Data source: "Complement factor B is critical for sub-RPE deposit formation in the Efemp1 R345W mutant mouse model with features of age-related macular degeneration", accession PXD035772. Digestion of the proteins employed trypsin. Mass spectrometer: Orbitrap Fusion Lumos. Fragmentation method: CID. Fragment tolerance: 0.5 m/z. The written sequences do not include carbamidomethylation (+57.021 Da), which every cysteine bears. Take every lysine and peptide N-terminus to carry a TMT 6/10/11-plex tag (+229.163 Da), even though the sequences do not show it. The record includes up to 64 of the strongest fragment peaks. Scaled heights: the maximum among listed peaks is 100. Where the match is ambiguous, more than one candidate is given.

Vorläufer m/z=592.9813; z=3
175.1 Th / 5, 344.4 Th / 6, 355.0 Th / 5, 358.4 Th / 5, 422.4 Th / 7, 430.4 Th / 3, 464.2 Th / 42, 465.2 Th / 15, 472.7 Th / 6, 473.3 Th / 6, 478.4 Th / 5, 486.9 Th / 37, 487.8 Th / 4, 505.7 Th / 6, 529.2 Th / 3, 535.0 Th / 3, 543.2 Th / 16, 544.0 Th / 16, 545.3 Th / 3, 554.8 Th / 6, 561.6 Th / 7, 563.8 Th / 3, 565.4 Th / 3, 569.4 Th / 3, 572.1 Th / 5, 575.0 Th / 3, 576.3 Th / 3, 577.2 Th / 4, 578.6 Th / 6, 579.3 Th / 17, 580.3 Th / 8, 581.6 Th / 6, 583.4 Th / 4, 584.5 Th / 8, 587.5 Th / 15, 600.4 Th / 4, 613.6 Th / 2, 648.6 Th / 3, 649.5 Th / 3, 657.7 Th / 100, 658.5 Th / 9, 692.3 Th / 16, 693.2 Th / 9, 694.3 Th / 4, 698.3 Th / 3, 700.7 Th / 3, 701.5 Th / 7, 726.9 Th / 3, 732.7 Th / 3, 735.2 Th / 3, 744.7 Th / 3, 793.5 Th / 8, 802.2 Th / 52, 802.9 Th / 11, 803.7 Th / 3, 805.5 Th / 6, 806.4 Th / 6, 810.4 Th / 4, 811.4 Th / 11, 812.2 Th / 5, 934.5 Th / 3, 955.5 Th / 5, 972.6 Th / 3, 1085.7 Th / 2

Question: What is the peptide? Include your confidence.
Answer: RLSEQELLDSSDR (prob. 99%)

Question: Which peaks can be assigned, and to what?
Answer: y1 at 175.1, y4 at 464.2, y5 at 579.3, y6 at 692.3, y7 at 805.5, y8 at 934.5, b6 at 972.6, b6(2+) at 486.9, b7 at 1085.7, b7(2+) at 543.2, b9(2+) at 657.7, b12(2+) at 802.2, b3-NH3 at 569.4, y4 M+1 at 465.2, y5 M+1 at 580.3, y6 M+1 at 693.2

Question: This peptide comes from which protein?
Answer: Myosin, heavy polypeptide 13, skeletal muscle (Myh13, B1AR69), residues 1704 to 1716.